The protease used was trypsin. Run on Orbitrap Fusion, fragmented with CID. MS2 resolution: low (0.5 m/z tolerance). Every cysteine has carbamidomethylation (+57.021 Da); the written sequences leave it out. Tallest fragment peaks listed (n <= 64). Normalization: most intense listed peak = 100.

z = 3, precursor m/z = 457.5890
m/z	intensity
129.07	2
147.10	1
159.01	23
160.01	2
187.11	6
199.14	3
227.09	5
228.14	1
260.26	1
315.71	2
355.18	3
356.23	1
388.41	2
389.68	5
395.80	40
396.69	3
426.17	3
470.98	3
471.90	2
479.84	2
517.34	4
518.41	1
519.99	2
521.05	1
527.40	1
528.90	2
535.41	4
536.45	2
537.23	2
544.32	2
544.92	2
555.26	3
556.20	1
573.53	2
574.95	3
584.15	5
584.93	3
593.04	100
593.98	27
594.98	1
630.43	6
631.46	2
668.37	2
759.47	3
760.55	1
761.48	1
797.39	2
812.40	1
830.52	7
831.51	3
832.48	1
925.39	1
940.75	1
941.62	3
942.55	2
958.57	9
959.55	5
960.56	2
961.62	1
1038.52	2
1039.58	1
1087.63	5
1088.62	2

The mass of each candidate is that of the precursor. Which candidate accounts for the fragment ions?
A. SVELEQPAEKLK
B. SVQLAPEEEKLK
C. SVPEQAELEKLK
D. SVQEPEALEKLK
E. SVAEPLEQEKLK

Answer: C
b and y ion matches: 10 for A, 9 for B, 15 for C, 11 for D and 7 for E.

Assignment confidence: 99%
Fragment matches:
a2: 159.01
b2: 187.11
y3: 388.41
y10³⁺: 395.80
y8²⁺: 479.84
y4: 517.34
y4 M+1: 518.41
y9-H2O²⁺: 535.41
y9²⁺: 544.32
y10²⁺: 593.04
y5: 630.43
y5 M+1: 631.46
y6: 759.47
y6 M+1: 760.55
y7: 830.52
y7 M+1: 831.51
y8: 958.57
y8 M+1: 959.55
y9: 1087.63
y9 M+1: 1088.62